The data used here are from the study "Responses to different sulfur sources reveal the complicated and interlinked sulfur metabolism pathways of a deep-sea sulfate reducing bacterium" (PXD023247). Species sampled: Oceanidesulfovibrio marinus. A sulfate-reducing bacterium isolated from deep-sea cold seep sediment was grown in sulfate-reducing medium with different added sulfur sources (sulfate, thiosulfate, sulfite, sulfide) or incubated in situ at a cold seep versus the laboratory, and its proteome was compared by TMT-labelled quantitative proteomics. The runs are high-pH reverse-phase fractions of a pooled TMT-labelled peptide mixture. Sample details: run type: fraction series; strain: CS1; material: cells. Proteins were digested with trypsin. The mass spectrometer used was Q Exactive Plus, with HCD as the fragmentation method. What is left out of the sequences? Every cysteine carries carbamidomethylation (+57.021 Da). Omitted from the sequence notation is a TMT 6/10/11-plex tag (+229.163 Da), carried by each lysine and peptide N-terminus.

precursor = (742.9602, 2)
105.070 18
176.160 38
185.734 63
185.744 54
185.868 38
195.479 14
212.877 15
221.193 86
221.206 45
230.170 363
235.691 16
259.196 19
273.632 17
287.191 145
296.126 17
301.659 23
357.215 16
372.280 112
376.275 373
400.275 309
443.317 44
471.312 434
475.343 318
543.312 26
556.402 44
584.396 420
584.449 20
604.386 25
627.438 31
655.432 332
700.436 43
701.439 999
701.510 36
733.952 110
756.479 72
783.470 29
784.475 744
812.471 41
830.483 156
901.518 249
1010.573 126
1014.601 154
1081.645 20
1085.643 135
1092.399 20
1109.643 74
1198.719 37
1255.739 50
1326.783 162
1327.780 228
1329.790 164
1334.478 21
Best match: GLALAEPEVK
Probability correct: 0.99
Chemical formula: C62[13C]8H119N13[15N]2O19; Monoisotopic mass: 1483.9016 Da; Share of listed intensity explained: 82%; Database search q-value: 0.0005; Source protein: Adenylyl-sulfate reductase subunit alpha (DQK91_00230, A0A6P1ZPA3); Residues: 12-21; Protein's organism: Oceanidesulfovibrio marinus
Fragment ions:
105.070 18 (unknown)
176.160 38 (unknown)
185.734 63 (unknown)
185.744 54 (unknown)
185.868 38 (unknown)
195.479 14 (unknown)
212.877 15 (unknown)
221.193 86 (unknown)
221.206 45 (unknown)
230.170 363 (intact tag)
235.691 16 (unknown)
259.196 19 (a1)
273.632 17 (unknown)
287.191 145 (b1)
296.126 17 (unknown)
301.659 23 (unknown)
357.215 16 (unknown)
372.280 112 (a2)
376.275 373 (y1)
400.275 309 (b2)
443.317 44 (a3)
471.312 434 (b3)
475.343 318 (y2)
543.312 26 (unknown)
556.402 44 (a4)
584.396 420 (b4)
584.449 20 (unknown)
604.386 25 (y3)
627.438 31 (a5)
655.432 332 (b5)
700.436 43 (unknown)
701.439 999 (y4)
701.510 36 (unknown)
733.952 110 (parent-H2O 2+)
756.479 72 (a6)
783.470 29 (unknown)
784.475 744 (b6)
812.471 41 (y5-H2O)
830.483 156 (y5)
901.518 249 (y6)
1010.573 126 (b8)
1014.601 154 (y7)
1081.645 20 (a9)
1085.643 135 (y8)
1092.399 20 (unknown)
1109.643 74 (b9)
1198.719 37 (y9)
1255.739 50 (unknown)
1326.783 162 (unknown)
1327.780 228 (unknown)
1329.790 164 (unknown)
1334.478 21 (unknown)